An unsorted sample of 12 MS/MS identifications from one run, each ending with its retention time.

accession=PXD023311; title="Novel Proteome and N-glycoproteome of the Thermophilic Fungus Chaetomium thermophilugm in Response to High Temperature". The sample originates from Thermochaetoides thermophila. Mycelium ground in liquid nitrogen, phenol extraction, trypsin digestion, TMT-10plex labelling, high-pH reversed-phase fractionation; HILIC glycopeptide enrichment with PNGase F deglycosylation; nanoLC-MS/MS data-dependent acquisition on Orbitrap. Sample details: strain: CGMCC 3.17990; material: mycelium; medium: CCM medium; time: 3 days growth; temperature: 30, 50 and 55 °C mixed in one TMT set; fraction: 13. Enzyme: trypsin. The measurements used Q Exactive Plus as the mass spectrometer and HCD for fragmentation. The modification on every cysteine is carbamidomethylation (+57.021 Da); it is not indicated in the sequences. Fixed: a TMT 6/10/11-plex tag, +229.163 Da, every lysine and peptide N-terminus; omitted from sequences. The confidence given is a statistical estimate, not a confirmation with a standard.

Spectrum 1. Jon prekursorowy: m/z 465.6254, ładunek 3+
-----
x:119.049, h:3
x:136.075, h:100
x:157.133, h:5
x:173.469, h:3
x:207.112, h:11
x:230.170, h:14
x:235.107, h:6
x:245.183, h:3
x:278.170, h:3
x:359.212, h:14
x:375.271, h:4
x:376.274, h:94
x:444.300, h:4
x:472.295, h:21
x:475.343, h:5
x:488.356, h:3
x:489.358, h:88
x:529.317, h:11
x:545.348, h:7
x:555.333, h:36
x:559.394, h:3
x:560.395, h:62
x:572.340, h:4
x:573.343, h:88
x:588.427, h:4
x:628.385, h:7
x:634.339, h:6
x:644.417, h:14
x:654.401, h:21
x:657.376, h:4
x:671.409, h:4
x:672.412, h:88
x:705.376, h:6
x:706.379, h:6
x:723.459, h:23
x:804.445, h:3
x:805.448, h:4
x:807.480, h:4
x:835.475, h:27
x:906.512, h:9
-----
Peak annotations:
mz,ion
136.075,Y immonium
207.112,internal-YA-CO
230.170,cleaved tag
235.107,internal-YA
245.183,y2^2
359.212,b1
376.274,y1
444.300,a2
472.295,b2
489.358,y2
545.348,a3
555.333,b3-H2O
560.395,y3
573.343,b3
644.417,a4
654.401,b4-H2O
672.412,b4
723.459,y4
807.480,a5
835.475,b5
906.512,b6
Peptide call: ELTVYALK, very strong
Likely also present: FAADAVVLK (3+), giving y3 588.427, b4 634.339, b5 705.376, b6 804.445
RT: 26.0 min

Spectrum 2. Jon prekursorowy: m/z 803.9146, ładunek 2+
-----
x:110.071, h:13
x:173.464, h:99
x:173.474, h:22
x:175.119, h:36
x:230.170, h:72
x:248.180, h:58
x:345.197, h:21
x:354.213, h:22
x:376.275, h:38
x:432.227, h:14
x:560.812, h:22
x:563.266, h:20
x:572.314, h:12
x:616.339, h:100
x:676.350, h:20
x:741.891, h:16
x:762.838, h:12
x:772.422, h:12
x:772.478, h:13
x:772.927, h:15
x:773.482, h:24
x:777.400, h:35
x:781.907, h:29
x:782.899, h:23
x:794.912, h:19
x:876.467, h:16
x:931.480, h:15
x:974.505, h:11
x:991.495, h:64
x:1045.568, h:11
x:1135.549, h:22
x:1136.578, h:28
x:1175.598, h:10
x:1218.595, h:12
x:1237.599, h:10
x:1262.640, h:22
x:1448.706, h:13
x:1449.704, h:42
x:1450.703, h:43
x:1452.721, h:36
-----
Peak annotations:
mz,ion
175.119,y1
230.170,cleaved tag
345.197,b1
354.213,y3-NH3
432.227,b2
563.266,b3
616.339,y6
676.350,b4
777.400,b5
794.912,p-H2O^2
876.467,b6
931.480,y9
991.495,b7
1135.549,b9
1175.598,y11
1218.595,b10-H2O
1262.640,y12
Peptide call: DSMLTVDGSTPVR, very strong
RT: 18.9 min

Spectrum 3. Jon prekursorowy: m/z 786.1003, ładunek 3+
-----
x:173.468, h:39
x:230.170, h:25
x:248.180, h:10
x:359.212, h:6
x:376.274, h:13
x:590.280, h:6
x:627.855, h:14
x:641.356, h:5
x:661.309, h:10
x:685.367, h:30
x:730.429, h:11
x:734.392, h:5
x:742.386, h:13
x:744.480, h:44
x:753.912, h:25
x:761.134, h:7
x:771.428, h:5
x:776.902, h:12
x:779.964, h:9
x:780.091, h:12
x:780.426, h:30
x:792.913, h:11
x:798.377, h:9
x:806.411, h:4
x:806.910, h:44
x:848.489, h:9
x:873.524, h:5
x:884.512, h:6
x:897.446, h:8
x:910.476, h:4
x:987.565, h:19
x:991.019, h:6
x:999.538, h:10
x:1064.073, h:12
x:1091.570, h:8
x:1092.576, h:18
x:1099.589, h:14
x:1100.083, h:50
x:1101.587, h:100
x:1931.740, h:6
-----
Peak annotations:
mz,ion
230.170,cleaved tag
359.212,b1
376.274,y1
590.280,b3
627.855,b7^2
661.309,b4
685.367,b8^2
730.429,y9^2
742.386,b9^2
744.480,y5
779.964,y10^2
780.091,p-H2O^3
780.426,p-NH3^3
798.377,b5
806.910,b10^2
848.489,y11^2
873.524,y6
897.446,b6
987.565,y7
991.019,b14^2
999.538,y14^2
Peptide call: ECAAHVKDNEPGTLK, very strong
RT: 12.0 min

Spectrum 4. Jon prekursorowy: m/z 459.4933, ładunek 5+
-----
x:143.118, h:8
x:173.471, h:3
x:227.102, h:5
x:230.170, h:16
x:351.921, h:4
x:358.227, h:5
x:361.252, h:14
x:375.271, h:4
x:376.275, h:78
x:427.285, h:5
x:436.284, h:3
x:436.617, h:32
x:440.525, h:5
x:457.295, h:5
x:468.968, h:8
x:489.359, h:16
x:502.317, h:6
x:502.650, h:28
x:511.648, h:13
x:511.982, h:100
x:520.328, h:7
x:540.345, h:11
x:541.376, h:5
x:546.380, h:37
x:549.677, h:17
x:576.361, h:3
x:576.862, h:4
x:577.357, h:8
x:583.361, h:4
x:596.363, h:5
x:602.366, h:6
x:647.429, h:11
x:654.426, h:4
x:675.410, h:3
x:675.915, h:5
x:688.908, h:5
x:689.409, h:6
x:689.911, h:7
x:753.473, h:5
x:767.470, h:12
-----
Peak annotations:
mz,ion
227.102,internal-PE
230.170,cleaved tag
361.252,b3^3
376.275,y1
436.617,b5^3
468.968,b6^3
489.359,y2
511.982,b7^3
541.376,b3^2
546.380,y3
549.677,b8^3
583.361,b9^3
602.366,b10^3
647.429,y4
654.426,b5^2
767.470,b7^2
Peptide call: HKKPEPELTGLK, very strong
RT: 13.8 min

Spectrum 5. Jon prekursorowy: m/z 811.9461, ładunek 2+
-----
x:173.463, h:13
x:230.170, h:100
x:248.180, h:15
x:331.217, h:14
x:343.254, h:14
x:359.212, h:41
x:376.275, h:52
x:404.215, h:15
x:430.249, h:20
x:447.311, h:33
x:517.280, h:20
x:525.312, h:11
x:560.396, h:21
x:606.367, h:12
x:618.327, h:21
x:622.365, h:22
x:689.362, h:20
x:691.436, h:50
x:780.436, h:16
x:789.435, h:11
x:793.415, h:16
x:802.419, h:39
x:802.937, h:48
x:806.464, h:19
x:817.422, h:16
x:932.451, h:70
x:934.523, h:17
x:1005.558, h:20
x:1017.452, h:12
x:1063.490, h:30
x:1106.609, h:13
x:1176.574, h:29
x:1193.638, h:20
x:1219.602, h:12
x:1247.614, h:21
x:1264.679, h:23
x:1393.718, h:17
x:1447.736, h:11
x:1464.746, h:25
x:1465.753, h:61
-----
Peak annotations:
mz,ion
230.170,cleaved tag
331.217,a1
359.212,b1
376.275,y1
430.249,b2
447.311,y2
517.280,b3
560.396,y3
618.327,b4
689.362,b5
691.436,y4
789.435,y5-NH3
802.937,p-H2O^2
806.464,y5
817.422,b6
932.451,b7
934.523,y6
1005.558,y7
1063.490,b8
1106.609,y8
1176.574,b9
1193.638,y9
1247.614,b10
1264.679,y10
Peptide call: EASTAQDMLAK, very strong
RT: 18.6 min

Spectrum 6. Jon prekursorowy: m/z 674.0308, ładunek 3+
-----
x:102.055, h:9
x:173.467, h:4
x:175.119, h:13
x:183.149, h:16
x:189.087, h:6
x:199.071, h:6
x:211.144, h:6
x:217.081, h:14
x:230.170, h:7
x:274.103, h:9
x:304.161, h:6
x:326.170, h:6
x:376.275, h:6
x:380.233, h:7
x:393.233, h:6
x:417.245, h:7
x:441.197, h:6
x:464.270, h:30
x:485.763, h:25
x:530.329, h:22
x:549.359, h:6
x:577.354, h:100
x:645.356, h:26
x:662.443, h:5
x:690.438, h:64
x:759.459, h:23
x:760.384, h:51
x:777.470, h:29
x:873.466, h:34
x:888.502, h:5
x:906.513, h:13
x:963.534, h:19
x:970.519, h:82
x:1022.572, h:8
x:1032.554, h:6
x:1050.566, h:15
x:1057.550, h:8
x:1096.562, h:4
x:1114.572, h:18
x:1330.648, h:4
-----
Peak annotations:
mz,ion
102.055,E immonium
175.119,y1
183.149,internal-PL-CO
189.087,internal-SE-CO
199.071,internal-SE-H2O
211.144,internal-PL
217.081,internal-SE
230.170,cleaved tag
274.103,internal-SEG
304.161,y2
326.170,internal-PLD
393.233,b1
417.245,y3
441.197,internal-PLDD
464.270,b2
485.763,y8^2
530.329,y4
549.359,a3
577.354,b3
645.356,y5
662.443,a4
690.438,b4
759.459,b5-H2O
760.384,y6
777.470,b5
873.466,y7
888.502,b6-H2O
906.513,b6
963.534,b7
970.519,y8
1022.572,a8
1032.554,b8-H2O
1050.566,b8
1057.550,y9
1096.562,y10-H2O
1114.572,y10
1330.648,y12
Peptide call: YALISEGSPLDDLIER, very strong
RT: 33.2 min

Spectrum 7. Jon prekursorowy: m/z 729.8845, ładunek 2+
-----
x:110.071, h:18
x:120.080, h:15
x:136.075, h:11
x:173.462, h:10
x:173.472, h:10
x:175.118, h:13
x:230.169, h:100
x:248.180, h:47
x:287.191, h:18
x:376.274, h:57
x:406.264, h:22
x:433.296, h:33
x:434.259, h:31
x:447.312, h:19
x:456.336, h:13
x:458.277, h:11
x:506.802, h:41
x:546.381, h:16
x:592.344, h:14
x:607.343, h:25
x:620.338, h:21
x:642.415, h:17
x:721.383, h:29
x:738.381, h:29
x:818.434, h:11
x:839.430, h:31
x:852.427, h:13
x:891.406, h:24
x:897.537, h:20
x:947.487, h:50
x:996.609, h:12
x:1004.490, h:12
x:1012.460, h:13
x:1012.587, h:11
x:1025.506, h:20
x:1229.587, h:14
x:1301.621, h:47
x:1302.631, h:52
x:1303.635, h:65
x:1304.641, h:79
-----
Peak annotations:
mz,ion
120.080,F immonium
230.169,cleaved tag
287.191,b1
376.274,y1
406.264,a2
434.259,b2
447.312,y2
592.344,a3
607.343,y3
620.338,b3
721.383,b4
738.381,y4
839.430,y5
852.427,b5
1012.460,b6
1025.506,y6
Peptide call: GFWTMCAK, very strong
RT: 27.1 min

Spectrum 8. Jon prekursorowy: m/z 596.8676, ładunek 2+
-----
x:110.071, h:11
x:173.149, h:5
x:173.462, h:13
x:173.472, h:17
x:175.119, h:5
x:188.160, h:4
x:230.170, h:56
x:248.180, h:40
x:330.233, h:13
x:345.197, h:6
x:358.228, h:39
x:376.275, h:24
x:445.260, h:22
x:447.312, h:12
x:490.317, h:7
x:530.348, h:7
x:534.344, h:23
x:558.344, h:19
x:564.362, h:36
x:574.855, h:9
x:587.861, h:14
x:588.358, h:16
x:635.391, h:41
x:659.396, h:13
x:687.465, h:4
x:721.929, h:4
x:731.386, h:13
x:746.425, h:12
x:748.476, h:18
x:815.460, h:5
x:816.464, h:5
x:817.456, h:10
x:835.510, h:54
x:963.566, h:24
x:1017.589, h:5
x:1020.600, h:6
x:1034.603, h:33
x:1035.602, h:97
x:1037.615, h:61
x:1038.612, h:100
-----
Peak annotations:
mz,ion
230.170,cleaved tag
330.233,a1
358.228,b1
376.275,y1
445.260,b2
447.312,y2
530.348,a3
534.344,y3
558.344,b3
587.861,p-H2O^2
588.358,p-NH3^2
635.391,y4
659.396,b4
746.425,b5
748.476,y5
817.456,b6
835.510,y6
Peptide call: QSITSAK, very strong
RT: 11.5 min

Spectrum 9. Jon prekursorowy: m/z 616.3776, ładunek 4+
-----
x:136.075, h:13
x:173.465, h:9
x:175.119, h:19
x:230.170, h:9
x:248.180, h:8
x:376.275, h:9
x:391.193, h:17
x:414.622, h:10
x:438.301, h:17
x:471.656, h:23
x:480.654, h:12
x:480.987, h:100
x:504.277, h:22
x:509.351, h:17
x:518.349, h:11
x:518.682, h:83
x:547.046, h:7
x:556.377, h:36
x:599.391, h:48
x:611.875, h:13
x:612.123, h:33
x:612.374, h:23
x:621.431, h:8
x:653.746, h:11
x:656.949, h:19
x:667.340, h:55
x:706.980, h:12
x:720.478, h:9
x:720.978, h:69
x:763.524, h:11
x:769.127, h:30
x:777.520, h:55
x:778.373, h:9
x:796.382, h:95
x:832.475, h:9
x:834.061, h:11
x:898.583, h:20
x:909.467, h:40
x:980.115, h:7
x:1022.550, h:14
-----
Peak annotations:
mz,ion
136.075,Y immonium
175.119,y1
230.170,cleaved tag
391.193,y3
414.622,b5^3
438.301,b6^3
480.987,b7^3
504.277,y4
518.682,b8^3
556.377,b9^3
599.391,b10^3
611.875,p-H2O^4
612.123,p-NH3^4
612.374,p-NH3^4 iso1
621.431,b5^2
653.746,b11^3
656.949,b6^2
667.340,y5
720.978,b7^2
777.520,b8^2
778.373,y6-H2O
796.382,y6
834.061,b9^2
898.583,b10^2
909.467,y7
980.115,b11^2
1022.550,y8
Peptide call: SKKPIAQLIEYLSER, very strong
RT: 32.4 min

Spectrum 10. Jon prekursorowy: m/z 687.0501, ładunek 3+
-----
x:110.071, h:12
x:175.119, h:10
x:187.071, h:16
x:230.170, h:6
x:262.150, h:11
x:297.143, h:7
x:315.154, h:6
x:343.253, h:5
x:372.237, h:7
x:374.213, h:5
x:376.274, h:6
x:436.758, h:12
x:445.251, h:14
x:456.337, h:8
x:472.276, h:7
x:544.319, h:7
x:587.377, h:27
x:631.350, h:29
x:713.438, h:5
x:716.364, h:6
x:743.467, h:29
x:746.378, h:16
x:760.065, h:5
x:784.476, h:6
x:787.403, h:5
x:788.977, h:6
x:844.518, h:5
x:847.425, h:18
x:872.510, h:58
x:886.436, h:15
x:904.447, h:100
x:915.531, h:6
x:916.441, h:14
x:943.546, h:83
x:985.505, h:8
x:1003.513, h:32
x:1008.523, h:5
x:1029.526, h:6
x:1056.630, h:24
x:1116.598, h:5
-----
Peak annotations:
mz,ion
175.119,y1
187.071,internal-GE
230.170,cleaved tag
343.253,b1
374.213,y3
445.251,y4
456.337,b2
544.319,y5
587.377,b3
631.350,y6
743.467,b5
746.378,y7
844.518,a6
847.425,y8
872.510,b6
886.436,y9-H2O
904.447,y9
943.546,b7
985.505,y10-H2O
1003.513,y10
1056.630,b8
1116.598,y11
Peptide call: ILMVGEALVGTDSVAQAR, very strong
RT: 33.1 min

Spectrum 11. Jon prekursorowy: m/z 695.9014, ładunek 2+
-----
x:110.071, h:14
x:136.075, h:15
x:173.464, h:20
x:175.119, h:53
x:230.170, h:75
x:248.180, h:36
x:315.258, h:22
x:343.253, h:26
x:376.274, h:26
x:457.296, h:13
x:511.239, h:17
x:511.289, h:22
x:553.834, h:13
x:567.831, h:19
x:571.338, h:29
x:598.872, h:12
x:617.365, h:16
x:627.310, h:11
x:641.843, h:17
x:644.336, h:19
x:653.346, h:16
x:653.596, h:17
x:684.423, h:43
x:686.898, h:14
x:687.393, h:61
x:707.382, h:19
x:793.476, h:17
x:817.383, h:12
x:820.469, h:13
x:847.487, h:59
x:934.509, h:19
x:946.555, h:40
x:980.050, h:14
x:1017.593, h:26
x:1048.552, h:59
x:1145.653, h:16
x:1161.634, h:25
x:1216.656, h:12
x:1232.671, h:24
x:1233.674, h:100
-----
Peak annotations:
mz,ion
136.075,Y immonium
175.119,y1
230.170,cleaved tag
315.258,a1
343.253,b1
457.296,b2
571.338,b3
684.423,b4
686.898,p-H2O^2
687.393,p-NH3^2
707.382,y6
820.469,y7
847.487,b5
934.509,y8
946.555,b6
1017.593,b7
1048.552,y9
1145.653,b8
Peptide call: LNNLYVAQAR, very strong
RT: 20.4 min

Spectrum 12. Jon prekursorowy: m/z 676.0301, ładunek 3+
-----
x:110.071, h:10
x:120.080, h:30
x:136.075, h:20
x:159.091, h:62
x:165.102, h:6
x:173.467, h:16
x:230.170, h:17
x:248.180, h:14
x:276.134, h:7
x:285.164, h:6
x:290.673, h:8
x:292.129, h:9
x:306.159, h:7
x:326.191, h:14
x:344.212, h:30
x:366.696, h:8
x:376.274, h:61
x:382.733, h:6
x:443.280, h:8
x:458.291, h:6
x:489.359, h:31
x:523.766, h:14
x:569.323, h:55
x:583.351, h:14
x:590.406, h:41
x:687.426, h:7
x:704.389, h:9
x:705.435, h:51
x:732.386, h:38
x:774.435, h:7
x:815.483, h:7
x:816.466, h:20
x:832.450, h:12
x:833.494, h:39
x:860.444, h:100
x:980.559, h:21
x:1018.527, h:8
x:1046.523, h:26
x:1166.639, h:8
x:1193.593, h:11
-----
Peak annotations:
mz,ion
120.080,F immonium
136.075,Y immonium
159.091,W immonium
230.170,cleaved tag
276.134,internal-FQ
292.129,internal-QY
344.212,b1
376.274,y1
489.359,y2
569.323,b3
590.406,y3
687.426,y4-H2O
704.389,a4
705.435,y4
732.386,b4
815.483,y5-H2O
816.466,y5-NH3
832.450,a5
833.494,y5
860.444,b5
980.559,y6
1018.527,a6
1046.523,b6
1166.639,y7
1193.593,b7
Peptide call: NPQYQWFQDTLK, very strong
RT: 29.5 min